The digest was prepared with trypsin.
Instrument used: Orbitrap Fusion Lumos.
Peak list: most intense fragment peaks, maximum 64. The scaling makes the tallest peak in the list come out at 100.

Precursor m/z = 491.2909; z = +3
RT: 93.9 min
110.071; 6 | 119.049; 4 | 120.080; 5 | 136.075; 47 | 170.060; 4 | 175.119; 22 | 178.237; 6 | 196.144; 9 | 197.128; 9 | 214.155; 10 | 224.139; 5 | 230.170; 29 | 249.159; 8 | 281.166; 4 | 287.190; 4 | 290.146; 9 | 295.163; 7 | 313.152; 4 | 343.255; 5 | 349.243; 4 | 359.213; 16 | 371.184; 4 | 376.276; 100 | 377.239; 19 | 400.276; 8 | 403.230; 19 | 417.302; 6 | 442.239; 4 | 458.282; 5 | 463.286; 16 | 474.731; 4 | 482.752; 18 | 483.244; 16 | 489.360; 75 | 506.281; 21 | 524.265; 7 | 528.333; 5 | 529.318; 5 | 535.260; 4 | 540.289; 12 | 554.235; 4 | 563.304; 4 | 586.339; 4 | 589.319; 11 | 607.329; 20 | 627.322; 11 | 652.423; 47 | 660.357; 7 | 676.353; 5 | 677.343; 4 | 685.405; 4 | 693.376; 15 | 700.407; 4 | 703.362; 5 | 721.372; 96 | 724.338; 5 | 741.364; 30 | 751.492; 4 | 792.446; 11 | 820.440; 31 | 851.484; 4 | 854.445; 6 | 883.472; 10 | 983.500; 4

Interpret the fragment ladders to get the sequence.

The precursor at m/z 491.2909, charge 3+, has a neutral mass of 1470.851 Da.

The y ions, taken from the C-terminus, build up from water plus a proton (19.018):
y1 376.276: +357.258 = K(+229.16)
y2 489.360: +113.084 = L/I
y3 652.423: +163.063 = Y
y4 751.492: +99.069 = V
Step from the last y ion to MH+: 720.37 = an unassigned stretch

From a start of one proton (1.007), the b ions read from the N-terminal end:
b1 359.213: +358.206 = E with the terminal +229.16
b2 506.281: +147.068 = F
b3 607.329: +101.048 = T
b4 721.372: +114.043 = N
b5 820.440: +99.068 = V
b6 983.500: +163.060 = Y
The whole peptide (MH+ - H2O) lies 470.35 above the last b ion, matching a gap that could be K(+229.16) + L/I

We match the spectrum to (+229.16)-EFTNVYIK(+229.16), calculated mass 1470.849 Da. The ladders do not distinguish L from I.

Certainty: 99%
Peak labels:
m/z 376.28: y1
m/z 721.37: b4
m/z 489.36: y2
m/z 136.08: imm(Y)
m/z 652.42: y3
m/z 820.44: b5
m/z 230.17: cleaved tag
m/z 506.28: b2
m/z 607.33: b3
m/z 359.21: b1
m/z 693.38: a4
m/z 792.45: a5
m/z 589.32: b3-H2O
m/z 120.08: imm(F)
m/z 703.36: b4-H2O
m/z 983.50: b6
m/z 751.49: y4